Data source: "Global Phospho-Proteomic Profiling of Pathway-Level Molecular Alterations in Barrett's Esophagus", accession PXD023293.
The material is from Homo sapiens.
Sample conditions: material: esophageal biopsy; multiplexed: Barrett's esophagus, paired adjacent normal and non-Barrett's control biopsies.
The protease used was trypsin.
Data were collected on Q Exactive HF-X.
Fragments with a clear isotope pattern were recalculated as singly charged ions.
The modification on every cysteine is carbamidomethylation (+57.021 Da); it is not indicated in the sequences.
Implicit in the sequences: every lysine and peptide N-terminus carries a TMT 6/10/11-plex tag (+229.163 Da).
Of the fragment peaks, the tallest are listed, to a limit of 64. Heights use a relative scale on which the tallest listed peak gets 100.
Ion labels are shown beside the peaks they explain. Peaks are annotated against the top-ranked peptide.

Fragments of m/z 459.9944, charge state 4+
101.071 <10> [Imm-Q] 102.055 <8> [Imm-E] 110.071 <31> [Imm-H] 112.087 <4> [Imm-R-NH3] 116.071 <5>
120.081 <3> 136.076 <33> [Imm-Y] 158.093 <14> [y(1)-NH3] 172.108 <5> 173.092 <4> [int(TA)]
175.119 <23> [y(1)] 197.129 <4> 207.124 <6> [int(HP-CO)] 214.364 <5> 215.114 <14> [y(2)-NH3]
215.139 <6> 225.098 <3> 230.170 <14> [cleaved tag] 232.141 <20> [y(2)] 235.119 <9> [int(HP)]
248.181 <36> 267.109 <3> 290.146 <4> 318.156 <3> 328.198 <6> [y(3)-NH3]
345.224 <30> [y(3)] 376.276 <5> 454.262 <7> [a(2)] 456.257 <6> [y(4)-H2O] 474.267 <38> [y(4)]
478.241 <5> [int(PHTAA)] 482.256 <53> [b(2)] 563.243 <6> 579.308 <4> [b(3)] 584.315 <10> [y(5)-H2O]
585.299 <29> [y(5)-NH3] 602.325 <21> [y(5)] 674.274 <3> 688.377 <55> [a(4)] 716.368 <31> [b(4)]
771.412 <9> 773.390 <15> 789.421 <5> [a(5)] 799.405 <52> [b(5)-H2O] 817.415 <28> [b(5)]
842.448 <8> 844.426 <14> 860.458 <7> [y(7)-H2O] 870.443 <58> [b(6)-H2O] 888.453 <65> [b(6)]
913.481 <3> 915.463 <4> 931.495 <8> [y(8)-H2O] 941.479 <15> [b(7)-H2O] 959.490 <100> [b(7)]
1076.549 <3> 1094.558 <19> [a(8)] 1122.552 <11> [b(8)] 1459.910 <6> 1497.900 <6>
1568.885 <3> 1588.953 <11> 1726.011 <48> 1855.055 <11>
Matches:
- DHPHTAAYLQELGR [0.99]
Molecular formula: C78[13C]4H126N23[15N]O24; Precursor error: +0.2 ppm; Share of listed intensity explained: 79%; Bond coverage: 12 of 13; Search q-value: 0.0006; Observed mass: 1835.948 Da; Residues the ladder does not order: D1-H2